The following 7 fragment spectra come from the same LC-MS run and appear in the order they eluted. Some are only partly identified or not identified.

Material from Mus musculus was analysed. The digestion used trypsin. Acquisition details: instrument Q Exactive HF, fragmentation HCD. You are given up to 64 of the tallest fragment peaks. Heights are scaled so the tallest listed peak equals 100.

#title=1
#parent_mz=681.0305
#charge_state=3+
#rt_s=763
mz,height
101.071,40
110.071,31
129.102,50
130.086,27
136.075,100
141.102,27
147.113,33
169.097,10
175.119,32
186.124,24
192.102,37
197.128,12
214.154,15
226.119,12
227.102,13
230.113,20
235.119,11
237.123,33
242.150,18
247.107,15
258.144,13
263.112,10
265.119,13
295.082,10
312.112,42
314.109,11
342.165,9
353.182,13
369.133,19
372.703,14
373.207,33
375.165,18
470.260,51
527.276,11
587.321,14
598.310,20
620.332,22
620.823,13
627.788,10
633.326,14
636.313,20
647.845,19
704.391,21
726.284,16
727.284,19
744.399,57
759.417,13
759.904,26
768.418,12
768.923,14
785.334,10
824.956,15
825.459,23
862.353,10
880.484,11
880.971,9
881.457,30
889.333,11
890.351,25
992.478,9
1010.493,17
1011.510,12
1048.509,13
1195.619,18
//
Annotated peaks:
- 136.075: imm(Y)
- 744.399: y6
- 101.071: imm(Q)
- 237.123: a2
- 175.119: y1
- 110.071: imm(H)
- 881.457: y7
- 759.904: y12-NH3^2
- 825.459: y13^2 M+1
- 704.391: y11^2
- 598.310: y9^2
- 647.845: y10^2
- 375.165: b3-H2O
- 1195.619: y9
- 1010.493: y8
- 247.107: b2-H2O
- 824.956: y13^2
- 768.923: y12^2 M+1
- 372.703: y6^2
- 265.119: b2
- 759.417: y12-H2O^2
- 768.418: y12^2
- 880.484: y14-NH3^2
- 992.478: y8-H2O
Possible peptides:
  YTQLQLVK(cam)EHPSKQER (very likely)
PTMs: carbamidomethylation on K8
Monoisotopic mass: 2040.0752 Da
Taxon: Mus musculus

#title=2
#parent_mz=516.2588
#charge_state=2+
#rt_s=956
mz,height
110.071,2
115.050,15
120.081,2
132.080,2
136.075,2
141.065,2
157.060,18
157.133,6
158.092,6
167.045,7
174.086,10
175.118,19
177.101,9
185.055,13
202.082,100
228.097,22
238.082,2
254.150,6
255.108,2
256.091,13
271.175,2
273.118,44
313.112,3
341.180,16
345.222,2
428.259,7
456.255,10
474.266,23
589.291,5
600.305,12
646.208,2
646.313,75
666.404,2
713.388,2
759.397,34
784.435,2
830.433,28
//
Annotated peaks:
- 202.082: b2
- 646.313: y6
- 273.118: b3
- 759.397: y7
- 830.433: y8
- 474.266: y4
- 175.118: y1
- 185.055: b2-NH3
- 256.091: b3-NH3
- 174.086: a2
- 456.255: y4-H2O
- 158.092: y1-NH3
- 589.291: y5
- 271.175: y2-NH3
- 255.108: b3-H2O
- 345.222: y3
Possible peptides:
  SNALGDT(fo)GLR (very likely)
PTMs: formylation on T7
Monoisotopic mass: 1030.5043 Da
Taxon: Mus musculus

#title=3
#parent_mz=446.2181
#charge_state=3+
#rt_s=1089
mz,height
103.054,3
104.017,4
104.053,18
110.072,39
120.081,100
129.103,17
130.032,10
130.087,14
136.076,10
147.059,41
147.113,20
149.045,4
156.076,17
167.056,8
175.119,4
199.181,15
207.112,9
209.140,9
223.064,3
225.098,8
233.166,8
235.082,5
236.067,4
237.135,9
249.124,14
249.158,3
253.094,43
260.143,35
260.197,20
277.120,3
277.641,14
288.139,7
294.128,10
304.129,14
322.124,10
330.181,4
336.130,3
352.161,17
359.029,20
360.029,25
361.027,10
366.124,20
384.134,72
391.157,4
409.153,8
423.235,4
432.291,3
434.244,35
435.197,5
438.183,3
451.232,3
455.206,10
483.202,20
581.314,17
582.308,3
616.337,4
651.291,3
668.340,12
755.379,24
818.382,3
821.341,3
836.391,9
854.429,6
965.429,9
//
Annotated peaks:
- 120.081: imm(F)
- 384.134: b3
- 253.094: internal-DH
- 110.072: imm(H)
- 260.143: internal-C(pam)I-CO
- 434.244: y3
- 755.379: y6
- 147.113: y1
- 260.197: y2
- 483.202: b4
- 366.124: b3-H2O
- 104.053: imm(M)
- 129.103: y1-H2O
- 352.161: internal-DHV
- 581.314: y4
- 130.087: y1-NH3
- 668.340: y5
- 294.128: internal-FC(pam)-CO
- 322.124: internal-FC(pam)
- 455.206: a4
- 237.135: internal-HV
- 209.140: internal-HV-CO
- 409.153: internal-SFC(pam)
- 225.098: internal-DH-CO
- 288.139: internal-C(pam)I
- 423.235: internal-HVVS
- 451.232: internal-DHVV
- 651.291: b6-H2O
Possible peptides:
  MDHVVSSFC(pam)IK (very likely)
PTMs: propionamide on C9
Monoisotopic mass: 1335.6315 Da
Taxon: Mus musculus

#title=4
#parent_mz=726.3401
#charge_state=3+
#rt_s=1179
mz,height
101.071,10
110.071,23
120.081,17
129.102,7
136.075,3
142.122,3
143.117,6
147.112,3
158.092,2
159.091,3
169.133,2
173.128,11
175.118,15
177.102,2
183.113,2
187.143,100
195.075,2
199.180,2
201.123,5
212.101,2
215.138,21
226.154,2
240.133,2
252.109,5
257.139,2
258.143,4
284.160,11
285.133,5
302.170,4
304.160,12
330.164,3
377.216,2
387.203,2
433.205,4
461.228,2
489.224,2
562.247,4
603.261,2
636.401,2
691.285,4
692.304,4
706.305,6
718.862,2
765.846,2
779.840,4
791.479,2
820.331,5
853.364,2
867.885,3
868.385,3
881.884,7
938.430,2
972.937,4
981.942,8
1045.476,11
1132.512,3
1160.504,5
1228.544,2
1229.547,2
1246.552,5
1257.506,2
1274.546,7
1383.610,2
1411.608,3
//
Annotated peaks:
- 187.143: a2
- 110.071: imm(H)
- 215.138: b2
- 120.081: imm(F)
- 175.118: y1
- 304.160: y2
- 173.128: internal-LS-CO
- 284.160: b3-H2O
- 1045.476: y8
- 981.942: y16^2
- 1274.546: y10
- 881.884: y14^2
- 706.305: y11^2
- 252.109: internal-HN
- 820.331: y6
- 201.123: internal-LS
- 1160.504: y9
- 285.133: internal-FH
- 258.143: internal-KE
- 779.840: y12^2
- 302.170: b3
- 433.205: y3
- 691.285: y5
- 562.247: y4
- 972.937: y16-H2O^2
- 1411.608: y11
- 938.430: y15^2
- 489.224: internal-GFFH
- 183.113: internal-LS-H2O
- 226.154: internal-PK
- 257.139: internal-FH-CO
- 240.133: internal-KE-H2O
- 158.092: y1-NH3
Possible peptides:
  TLSLGFFHNS(fo)PKEEEEER (very likely)
PTMs: formylation on S10
Monoisotopic mass: 2176.0073 Da
Taxon: Mus musculus

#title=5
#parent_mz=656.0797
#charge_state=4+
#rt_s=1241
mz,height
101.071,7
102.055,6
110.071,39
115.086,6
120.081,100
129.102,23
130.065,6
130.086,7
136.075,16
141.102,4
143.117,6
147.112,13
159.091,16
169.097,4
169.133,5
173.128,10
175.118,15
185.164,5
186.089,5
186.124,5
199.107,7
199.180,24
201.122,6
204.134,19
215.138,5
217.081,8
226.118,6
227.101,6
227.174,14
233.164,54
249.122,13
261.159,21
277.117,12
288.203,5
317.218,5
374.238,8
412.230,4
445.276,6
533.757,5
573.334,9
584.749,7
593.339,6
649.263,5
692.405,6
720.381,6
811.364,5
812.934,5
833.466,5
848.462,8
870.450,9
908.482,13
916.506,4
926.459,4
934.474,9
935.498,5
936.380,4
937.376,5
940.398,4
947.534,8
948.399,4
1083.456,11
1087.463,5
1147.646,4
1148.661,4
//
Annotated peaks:
- 120.081: imm(F)
- 233.164: a2
- 110.071: imm(H)
- 129.102: y1-H2O
- 261.159: b2
- 204.134: y2
- 908.482: y18-H2O^2
- 249.122: internal-FE-CO
- 147.112: y1
- 277.117: internal-FE
- 173.128: internal-TV-CO
- 573.334: y7
- 217.081: internal-SE
- 374.238: y4
- 947.534: y10
- 848.462: y9
- 101.071: imm(Q)
- 199.107: internal-EP-CO
- 130.086: y1-NH3
- 102.055: imm(E)
- 227.101: internal-EP
- 445.276: y5
- 201.122: internal-TV
- 186.124: y2-H2O
- 317.218: y3
- 1147.646: y12
Possible peptides:
  LFEPEDGHSEPVHTVVFQGAAGIGK (very likely)
PTMs: none
Monoisotopic mass: 2620.2922 Da
Taxon: Mus musculus
Peptide ends: one end was not made by the enzyme

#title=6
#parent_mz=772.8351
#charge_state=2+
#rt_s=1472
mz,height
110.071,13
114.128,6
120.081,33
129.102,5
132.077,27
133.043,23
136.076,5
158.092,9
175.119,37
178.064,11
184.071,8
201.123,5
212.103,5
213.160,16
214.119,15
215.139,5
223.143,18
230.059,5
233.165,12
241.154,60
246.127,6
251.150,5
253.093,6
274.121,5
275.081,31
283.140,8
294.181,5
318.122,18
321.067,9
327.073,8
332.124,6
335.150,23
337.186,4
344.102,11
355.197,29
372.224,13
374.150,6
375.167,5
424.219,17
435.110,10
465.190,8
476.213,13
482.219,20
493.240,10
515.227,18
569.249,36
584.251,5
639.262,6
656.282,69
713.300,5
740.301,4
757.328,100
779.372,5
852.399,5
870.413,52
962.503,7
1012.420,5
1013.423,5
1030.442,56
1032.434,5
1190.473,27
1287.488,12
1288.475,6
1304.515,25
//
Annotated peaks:
- 757.328: y6
- 656.282: y5
- 241.154: b2
- 1030.442: y8
- 870.413: y7
- 175.119: y1
- 569.249: y4
- 120.081: imm(F)
- 275.081: internal-NC(cam)
- 355.197: b3
- 1190.473: y9
- 1304.515: y10
- 133.043: imm(C(cam))
- 335.150: y2
- 482.219: y3
- 515.227: b4
- 223.143: b2-H2O
- 318.122: y2-NH3
- 213.160: a2
- 214.119: internal-VN
- 1287.488: y10-NH3
- 435.110: internal-NC(cam)C(cam)
- 321.067: internal-C(cam)C(cam)
- 158.092: y1-NH3
- 465.190: y3-NH3
- 246.127: internal-C(cam)L-CO
- 374.150: internal-VNC(cam)
- 852.399: y7-H2O
- 1013.423: y8-NH3
- 274.121: internal-C(cam)L
- 215.139: internal-LT
- 375.167: internal-C(cam)LT
- 337.186: b3-H2O
- 740.301: y6-NH3
Possible peptides:
  (fo)-LVNC(cam)C(cam)LTSSFC(cam)R (very likely)
PTMs: formylation on the N-terminus, carbamidomethylation on C4, carbamidomethylation on C5 and carbamidomethylation on C11
Monoisotopic mass: 1543.6582 Da
Taxon: Mus musculus

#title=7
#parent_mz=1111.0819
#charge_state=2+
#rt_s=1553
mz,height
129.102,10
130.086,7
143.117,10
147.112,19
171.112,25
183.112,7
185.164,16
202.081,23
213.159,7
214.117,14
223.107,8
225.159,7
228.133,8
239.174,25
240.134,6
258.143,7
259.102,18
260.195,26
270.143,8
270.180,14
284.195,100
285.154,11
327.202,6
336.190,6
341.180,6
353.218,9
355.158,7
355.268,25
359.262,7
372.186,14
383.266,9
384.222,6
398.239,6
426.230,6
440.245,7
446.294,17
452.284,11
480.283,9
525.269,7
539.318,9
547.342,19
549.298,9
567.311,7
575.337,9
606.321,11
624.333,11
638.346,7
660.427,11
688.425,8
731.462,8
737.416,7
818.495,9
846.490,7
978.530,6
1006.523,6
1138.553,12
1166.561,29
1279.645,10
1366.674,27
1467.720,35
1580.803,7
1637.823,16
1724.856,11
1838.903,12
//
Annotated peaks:
- 284.195: b3
- 1467.720: y13
- 1166.561: y10
- 1366.674: y12
- 260.195: y2
- 355.268: a4
- 171.112: b2
- 202.081: internal-NS
- 147.112: y1
- 547.342: y5
- 259.102: internal-NSG
- 446.294: y4
- 185.164: internal-LV-CO
- 1637.823: y15
- 270.180: internal-GLV
- 214.117: internal-VN
- 372.186: internal-NSGL
- 1838.903: y17
- 624.333: b7-NH3
- 1724.856: y16
- 660.427: y6
- 1279.645: y11
- 129.102: y1-H2O
- 143.117: a2
- 383.266: b4
- 480.283: b5-NH3
- 731.462: y7
- 130.086: y1-NH3
- 737.416: b8-NH3
- 258.143: internal-SGL
- 213.159: internal-LV
- 567.311: b6-NH3
- 1580.803: y14
- 359.262: y3
- 846.490: y8
- 384.222: internal-GLVN
- 1006.523: y9
- 327.202: internal-LVN
- 240.134: internal-SGL-H2O
Possible peptides:
  LGLVNSGLTSIC(cam)C(cam)S(fo)ALTSVLK (likely)
  LGLVNSGLTS(fo)IC(cam)C(cam)SALTSVLK (long shot)
Taxon: Mus musculus